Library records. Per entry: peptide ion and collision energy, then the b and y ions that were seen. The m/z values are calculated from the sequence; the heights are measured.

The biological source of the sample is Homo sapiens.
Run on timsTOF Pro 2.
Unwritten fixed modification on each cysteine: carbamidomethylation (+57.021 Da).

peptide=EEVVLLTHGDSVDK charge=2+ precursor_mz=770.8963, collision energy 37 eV
259.092   48 b2
262.140   56 y2
358.161   56 b3
448.240   65 y4
457.229   58 b4
570.313   57 b5
620.289   77 y6
683.397   9 b6
757.348   56 y7
784.445   31 b7
858.395   100 y8
921.504   14 b8
971.479   58 y9
1084.563   43 y10
1093.552   57 b10
1183.632   25 y11
1279.653   4 b12
1282.700   31 y12
1394.680   17 b13

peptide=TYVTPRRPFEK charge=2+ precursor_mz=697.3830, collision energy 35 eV
364.187   100 b3
423.224   56 y3
520.277   100 y4
676.378   90 y5
718.388   47 b6
929.532   24 y7

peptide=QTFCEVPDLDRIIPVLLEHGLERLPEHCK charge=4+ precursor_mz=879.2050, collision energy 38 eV
377.182   44 b3
444.202   51 y3
537.213   57 b4
670.298   53 y5
842.922   100 b14(2+)
915.488   12 y15(2+)
964.015   54 y16(2+)
977.403   26 b8
1077.099   46 y18(2+)
1181.609   27 y9
1684.836   5 b14

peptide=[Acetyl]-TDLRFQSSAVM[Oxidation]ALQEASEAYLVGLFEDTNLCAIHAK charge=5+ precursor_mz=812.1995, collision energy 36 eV
218.150   65 y2
355.209   63 y3
514.271   65 y9(2+)
539.330   32 y5
636.306   62 y11(2+)
675.346   76 b5
699.361   58 y6
709.840   65 y12(2+)
766.382   54 y13(2+)
794.893   94 y14(2+)
803.898   100 b14(2+)
812.445   48 y7
844.427   94 y15(2+)
890.437   31 b7
900.969   52 y16(2+)
926.488   59 y8
982.501   94 y17(2+)
1018.020   59 y18(2+)
1027.535   34 y9
1082.541   44 y19(2+)
1126.057   68 y20(2+)
1142.562   36 y10
1161.575   35 y21(2+)
1271.605   17 y11
1418.673   28 y12

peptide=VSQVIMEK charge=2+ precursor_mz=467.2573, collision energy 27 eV
315.166   25 b3
407.196   58 y3
414.235   59 b4
520.280   45 y4
619.348   100 y5
747.407   55 y6
834.439   63 y7

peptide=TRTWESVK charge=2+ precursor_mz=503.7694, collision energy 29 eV
333.213   57 y3
545.283   69 b4
648.335   70 y5
674.326   64 b5
749.383   52 y6
761.358   87 b6
860.426   100 b7

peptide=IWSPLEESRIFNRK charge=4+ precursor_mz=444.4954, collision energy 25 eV
300.171   72 b2
387.203   74 b3
484.255   24 b4
525.296   89 y8(2+)
589.817   95 y9(2+)
597.340   60 b5
646.359   100 y10(2+)
694.886   52 y11(2+)

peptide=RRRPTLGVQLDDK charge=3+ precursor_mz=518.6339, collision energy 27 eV
262.140   45 y2
419.262   79 b7(2+)
468.796   54 b8(2+)
490.251   91 y4
532.825   40 b9(2+)
589.367   37 b10(2+)
646.881   100 b11(2+)
704.394   82 b12(2+)

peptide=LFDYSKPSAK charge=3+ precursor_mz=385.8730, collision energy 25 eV
305.182   46 y3
376.187   48 b3
390.716   28 y7(2+)
402.235   83 y4
448.230   62 y8(2+)
530.330   81 y5
617.362   100 y6
780.425   69 y7
895.452   24 y8

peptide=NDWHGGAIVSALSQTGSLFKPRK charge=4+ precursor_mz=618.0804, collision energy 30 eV
400.267   27 y3
426.193   60 b8(2+)
466.787   30 y8(2+)
475.728   49 b9(2+)
517.311   34 y9(2+)
519.244   37 b10(2+)
528.362   47 y4
554.762   46 b11(2+)
581.341   8 y10(2+)
610.237   38 b5
624.857   70 y11(2+)
675.430   49 y5
681.399   37 y12(2+)
716.917   43 y13(2+)
738.295   39 b7
760.433   100 y14(2+)
788.514   21 y6
809.967   25 y15(2+)
851.379   66 b8
866.509   24 y16(2+)
875.546   24 y7
932.568   29 y8
950.448   45 b9
1033.615   14 y9
1037.480   3 b10
1108.517   24 b11
1161.674   16 y10
1221.601   18 b12
1248.706   18 y11

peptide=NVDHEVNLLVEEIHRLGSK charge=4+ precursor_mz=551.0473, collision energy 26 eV
404.250   5 y4
461.225   27 b8(2+)
470.272   20 y8(2+)
534.793   51 y9(2+)
560.352   5 y5
584.328   100 y10(2+)
595.247   29 b5
631.822   2 b11(2+)
640.870   42 y11(2+)
694.315   30 b6
697.410   19 y6
697.412   25 y12(2+)
754.433   11 y13(2+)
808.358   26 b7
810.494   14 y7
868.489   19 y15(2+)
921.442   30 b8
939.537   12 y8
1034.526   6 b9